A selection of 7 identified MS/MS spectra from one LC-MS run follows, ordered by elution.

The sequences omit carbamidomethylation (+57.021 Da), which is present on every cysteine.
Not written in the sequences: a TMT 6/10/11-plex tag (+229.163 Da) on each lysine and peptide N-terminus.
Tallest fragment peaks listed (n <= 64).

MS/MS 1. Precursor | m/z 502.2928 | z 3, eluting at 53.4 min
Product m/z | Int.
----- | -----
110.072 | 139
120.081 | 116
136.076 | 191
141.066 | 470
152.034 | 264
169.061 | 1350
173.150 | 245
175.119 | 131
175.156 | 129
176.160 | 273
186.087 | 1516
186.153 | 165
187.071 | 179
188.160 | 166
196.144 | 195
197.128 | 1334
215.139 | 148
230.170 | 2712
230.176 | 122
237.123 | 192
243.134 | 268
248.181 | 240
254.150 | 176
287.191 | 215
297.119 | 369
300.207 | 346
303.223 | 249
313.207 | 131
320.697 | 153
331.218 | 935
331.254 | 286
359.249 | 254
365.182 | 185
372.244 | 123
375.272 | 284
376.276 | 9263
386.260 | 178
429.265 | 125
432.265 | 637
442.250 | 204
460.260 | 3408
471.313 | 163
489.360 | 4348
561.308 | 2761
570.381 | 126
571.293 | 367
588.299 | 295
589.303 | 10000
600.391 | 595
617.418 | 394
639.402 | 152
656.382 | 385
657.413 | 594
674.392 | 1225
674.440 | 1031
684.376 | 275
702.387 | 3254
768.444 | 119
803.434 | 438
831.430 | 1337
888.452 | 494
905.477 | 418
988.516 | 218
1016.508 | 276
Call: TEELEGQIK - 99%
Peak identities: 169.061 is int. EG-H2O, 186.087 is int. GQ, 187.071 is int. EG, 215.139 is int. EL-CO, 230.170 is whole tag, 243.134 is int. EL, 303.223 is a1, 331.218 is b1, 359.249 is y1-NH3, 376.276 is y1, 432.265 is a2, 442.250 is b2-H2O, 460.260 is b2, 489.360 is y2, 561.308 is a3, 571.293 is b3-H2O, 589.303 is b3, 600.391 is y3-NH3, 617.418 is y3, 657.413 is y4-NH3, 674.392 is a4, 674.440 is y4, 684.376 is b4-H2O, 702.387 is b4, 803.434 is a5, 831.430 is b5, 888.452 is b6, 988.516 is a7, 1016.508 is b7

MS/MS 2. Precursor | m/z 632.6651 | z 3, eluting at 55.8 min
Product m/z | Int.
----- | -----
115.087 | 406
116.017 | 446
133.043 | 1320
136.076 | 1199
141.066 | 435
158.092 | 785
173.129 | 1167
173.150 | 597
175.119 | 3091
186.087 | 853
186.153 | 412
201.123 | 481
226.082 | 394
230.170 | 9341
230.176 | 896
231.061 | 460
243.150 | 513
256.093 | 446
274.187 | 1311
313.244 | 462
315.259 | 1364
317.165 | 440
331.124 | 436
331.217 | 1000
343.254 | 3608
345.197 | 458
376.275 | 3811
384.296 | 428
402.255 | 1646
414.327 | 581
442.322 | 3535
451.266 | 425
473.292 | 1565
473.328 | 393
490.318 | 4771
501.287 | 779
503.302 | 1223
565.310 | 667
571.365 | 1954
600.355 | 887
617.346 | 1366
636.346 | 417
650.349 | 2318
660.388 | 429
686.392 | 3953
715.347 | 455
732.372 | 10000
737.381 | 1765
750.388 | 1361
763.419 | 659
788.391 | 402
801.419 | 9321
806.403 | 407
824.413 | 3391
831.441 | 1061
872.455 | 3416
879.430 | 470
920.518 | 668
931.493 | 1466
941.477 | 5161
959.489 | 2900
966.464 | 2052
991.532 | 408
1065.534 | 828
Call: IVEDDASISSCNK - 99%
Peak identities: 133.043 is imm C(cam), 173.129 is int. SI-CO, 201.123 is int. SI, 230.170 is whole tag, 231.061 is int. DD, 315.259 is a1, 317.165 is y3-NH3²⁺, 343.254 is b1, 376.275 is y1, 414.327 is a2, 442.322 is b2, 473.292 is y2-NH3, 490.318 is y2, 571.365 is b3, 650.349 is y3, 686.392 is b4, 737.381 is y4, 801.419 is b5, 806.403 is y5-H2O, 824.413 is y5, 872.455 is b6, 931.493 is a7, 941.477 is b7-H2O, 959.489 is b7

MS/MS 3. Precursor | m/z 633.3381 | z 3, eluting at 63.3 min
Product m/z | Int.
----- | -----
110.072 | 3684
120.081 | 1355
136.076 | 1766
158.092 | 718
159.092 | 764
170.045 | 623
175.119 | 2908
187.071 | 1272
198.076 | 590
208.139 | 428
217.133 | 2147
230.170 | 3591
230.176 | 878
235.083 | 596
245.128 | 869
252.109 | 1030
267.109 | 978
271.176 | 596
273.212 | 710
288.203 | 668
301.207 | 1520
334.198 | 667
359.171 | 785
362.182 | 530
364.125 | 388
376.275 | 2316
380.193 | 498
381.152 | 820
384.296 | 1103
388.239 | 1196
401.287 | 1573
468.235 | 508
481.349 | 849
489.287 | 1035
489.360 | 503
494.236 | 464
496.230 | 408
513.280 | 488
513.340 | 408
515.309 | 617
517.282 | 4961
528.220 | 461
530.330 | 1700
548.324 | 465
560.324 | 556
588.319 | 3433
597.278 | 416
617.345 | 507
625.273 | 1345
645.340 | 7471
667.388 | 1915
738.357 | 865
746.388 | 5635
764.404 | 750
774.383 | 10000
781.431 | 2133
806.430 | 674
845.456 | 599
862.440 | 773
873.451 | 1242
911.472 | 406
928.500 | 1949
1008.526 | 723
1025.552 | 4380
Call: ASEAGEVPFNHEILR - 99%
Peak identities: 110.072 is imm H, 120.081 is imm F, 158.092 is y1-NH3, 175.119 is y1, 187.071 is int. GE, 217.133 is int. PF-CO, 230.170 is whole tag, 245.128 is int. PF, 252.109 is int. NH, 267.109 is int. HE, 271.176 is y2-NH3, 273.212 is a1, 288.203 is y2, 301.207 is b1, 334.198 is y5²⁺, 359.171 is int. PFN, 362.182 is int. HEI-H2O, 380.193 is int. HEI, 381.152 is int. NHE, 388.239 is b2, 401.287 is y3, 489.287 is a3, 494.236 is int. NHEI, 496.230 is int. PFNH, 513.280 is y8²⁺, 517.282 is b3, 528.220 is int. FNHE, 530.330 is y4, 560.324 is a4, 588.319 is b4, 617.345 is a5, 625.273 is int. PFNHE, 645.340 is b5, 667.388 is y5, 738.357 is int. PFNHEI, 746.388 is a6, 764.404 is y6-NH3, 774.383 is b6, 781.431 is y6, 845.456 is a7, 862.440 is b14²⁺, 873.451 is b7, 911.472 is y7-NH3, 928.500 is y7, 1008.526 is y8-NH3, 1025.552 is y8

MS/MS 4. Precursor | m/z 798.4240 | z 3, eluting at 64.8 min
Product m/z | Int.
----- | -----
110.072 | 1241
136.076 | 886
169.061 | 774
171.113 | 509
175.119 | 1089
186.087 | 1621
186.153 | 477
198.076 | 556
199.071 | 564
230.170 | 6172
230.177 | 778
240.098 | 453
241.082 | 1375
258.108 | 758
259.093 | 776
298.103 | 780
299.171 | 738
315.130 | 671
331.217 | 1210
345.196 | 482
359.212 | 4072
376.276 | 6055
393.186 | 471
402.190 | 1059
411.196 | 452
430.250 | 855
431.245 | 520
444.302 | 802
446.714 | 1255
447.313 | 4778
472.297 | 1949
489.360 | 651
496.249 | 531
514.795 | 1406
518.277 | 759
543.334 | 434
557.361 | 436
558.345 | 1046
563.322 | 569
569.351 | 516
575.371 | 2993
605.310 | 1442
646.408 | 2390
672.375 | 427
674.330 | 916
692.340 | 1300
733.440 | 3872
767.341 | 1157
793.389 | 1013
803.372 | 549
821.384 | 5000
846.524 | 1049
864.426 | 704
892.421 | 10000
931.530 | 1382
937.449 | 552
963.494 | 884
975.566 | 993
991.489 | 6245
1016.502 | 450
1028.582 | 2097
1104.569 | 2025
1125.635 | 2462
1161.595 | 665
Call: SNSSSEAVLGQEELSAQAK - 99%
Peak identities: 171.113 is int. AV, 186.087 is int. GQ, 230.170 is whole tag, 240.098 is int. QE-H2O, 241.082 is int. EE-H2O, 258.108 is int. QE, 259.093 is int. EE, 299.171 is int. LGQ, 315.130 is int. GQE, 376.276 is y1, 431.245 is b2, 447.313 is y2, 518.277 is b3, 557.361 is y3-H2O, 558.345 is y3-NH3, 575.371 is y3, 605.310 is b4, 646.408 is y4, 674.330 is b5-H2O, 692.340 is b5, 733.440 is y5, 793.389 is a6, 803.372 is b6-H2O, 821.384 is b6, 846.524 is y6, 864.426 is a7, 892.421 is b7, 963.494 is a8, 975.566 is y7, 991.489 is b8, 1104.569 is b9, 1161.595 is b10

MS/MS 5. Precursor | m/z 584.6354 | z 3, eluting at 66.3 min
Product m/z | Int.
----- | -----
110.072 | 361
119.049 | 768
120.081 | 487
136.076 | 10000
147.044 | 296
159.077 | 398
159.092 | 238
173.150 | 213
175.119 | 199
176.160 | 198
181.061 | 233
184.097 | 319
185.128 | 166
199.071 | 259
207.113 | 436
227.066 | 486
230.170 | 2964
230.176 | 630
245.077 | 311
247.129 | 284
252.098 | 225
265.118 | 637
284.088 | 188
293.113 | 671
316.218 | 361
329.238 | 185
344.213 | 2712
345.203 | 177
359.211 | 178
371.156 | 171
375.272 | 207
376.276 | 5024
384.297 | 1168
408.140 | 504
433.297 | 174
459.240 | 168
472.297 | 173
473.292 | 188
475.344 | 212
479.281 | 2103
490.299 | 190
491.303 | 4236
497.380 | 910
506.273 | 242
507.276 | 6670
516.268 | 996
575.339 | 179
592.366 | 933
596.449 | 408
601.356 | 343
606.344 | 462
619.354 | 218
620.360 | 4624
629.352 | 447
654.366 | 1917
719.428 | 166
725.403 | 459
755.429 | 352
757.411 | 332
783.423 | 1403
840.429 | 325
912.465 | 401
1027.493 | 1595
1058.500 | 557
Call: NYIYEDAYDK - 99%
Peak identities: 136.076 is imm Y, 227.066 is int. ED-H2O, 230.170 is whole tag, 245.077 is int. ED, 265.118 is int. YE-CO, 293.113 is int. YE, 316.218 is a1, 344.213 is b1, 376.276 is y1, 408.140 is int. YED, 473.292 is y2-H2O, 479.281 is a2, 491.303 is y2, 507.276 is b2, 592.366 is a3, 620.360 is b3, 654.366 is y3, 725.403 is y4, 755.429 is a4, 783.423 is b4, 840.429 is y5, 912.465 is b5, 1027.493 is b6

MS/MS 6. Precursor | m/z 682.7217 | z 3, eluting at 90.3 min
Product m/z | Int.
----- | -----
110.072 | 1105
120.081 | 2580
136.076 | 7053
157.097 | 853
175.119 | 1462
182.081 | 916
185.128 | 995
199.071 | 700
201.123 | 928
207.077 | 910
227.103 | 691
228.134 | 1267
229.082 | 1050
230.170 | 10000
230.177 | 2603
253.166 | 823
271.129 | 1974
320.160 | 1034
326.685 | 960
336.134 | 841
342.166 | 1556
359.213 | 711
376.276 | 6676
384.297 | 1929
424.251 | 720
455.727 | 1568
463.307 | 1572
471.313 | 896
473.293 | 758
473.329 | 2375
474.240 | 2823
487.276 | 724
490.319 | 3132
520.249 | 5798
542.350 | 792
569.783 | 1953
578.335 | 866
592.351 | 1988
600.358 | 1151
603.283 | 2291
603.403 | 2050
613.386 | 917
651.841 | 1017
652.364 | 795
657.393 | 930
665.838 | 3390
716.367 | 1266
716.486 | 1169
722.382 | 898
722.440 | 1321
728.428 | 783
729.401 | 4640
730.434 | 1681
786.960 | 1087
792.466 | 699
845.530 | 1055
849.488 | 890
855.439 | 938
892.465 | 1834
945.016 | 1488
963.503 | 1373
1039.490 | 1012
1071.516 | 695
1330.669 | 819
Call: EDELRESIEIINK - 99%
Peak identities: 230.170 is whole tag, 359.213 is b1, 376.276 is y1, 473.293 is y2-NH3, 474.240 is b2, 490.319 is y2, 603.283 is b3, 603.403 is y3, 665.838 is b9²⁺, 716.367 is b4, 716.486 is y4, 722.382 is b10²⁺, 722.440 is y10²⁺, 786.960 is y11²⁺, 845.530 is y5, 855.439 is b5-NH3, 1071.516 is b7-NH3, 1330.669 is b9

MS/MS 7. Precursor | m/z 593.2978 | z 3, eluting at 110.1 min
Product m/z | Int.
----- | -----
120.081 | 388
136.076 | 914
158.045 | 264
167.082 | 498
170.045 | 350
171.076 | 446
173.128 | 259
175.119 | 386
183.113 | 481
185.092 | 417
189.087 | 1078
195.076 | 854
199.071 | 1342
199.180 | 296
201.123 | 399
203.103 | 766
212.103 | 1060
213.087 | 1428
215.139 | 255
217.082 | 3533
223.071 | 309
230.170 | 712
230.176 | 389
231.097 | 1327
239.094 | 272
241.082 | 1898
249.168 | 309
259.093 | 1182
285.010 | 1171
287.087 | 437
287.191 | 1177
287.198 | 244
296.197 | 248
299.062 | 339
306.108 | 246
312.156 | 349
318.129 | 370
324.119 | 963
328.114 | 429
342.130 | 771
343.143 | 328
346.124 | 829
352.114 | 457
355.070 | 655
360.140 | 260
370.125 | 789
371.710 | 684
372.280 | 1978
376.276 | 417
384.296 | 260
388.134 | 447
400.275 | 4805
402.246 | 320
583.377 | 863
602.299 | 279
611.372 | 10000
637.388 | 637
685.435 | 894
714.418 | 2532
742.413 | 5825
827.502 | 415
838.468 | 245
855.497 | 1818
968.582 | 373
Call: GIPNMLLSEEETES - 90%
Peak identities: 173.128 is int. LS-CO, 183.113 is int. LS-H2O, 201.123 is int. LS, 203.103 is int. ET-CO, 212.103 is int. PN, 213.087 is int. ET-H2O, 217.082 is y2-H2O, 230.170 is whole tag, 231.097 is int. ET, 241.082 is int. EE-H2O, 259.093 is int. EE, 287.191 is b1, 318.129 is y3-H2O, 328.114 is int. SEE-H2O, 342.130 is int. EET-H2O, 343.143 is int. PNM, 346.124 is int. SEE, 360.140 is int. EET, 370.125 is int. EEE-H2O, 372.280 is a2, 388.134 is int. EEE, 400.275 is b2, 583.377 is a4, 611.372 is b4, 714.418 is a5, 742.413 is b5, 827.502 is a6, 838.468 is b6-NH3, 855.497 is b6, 968.582 is b7

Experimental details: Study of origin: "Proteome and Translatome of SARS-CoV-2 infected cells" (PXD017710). The biological material was derived from Homo sapiens. Sample details: run type: fraction series; material: cells; fraction: 2. Proteolysis was carried out with trypsin. MS/MS on Q Exactive HF, fragmentation by HCD.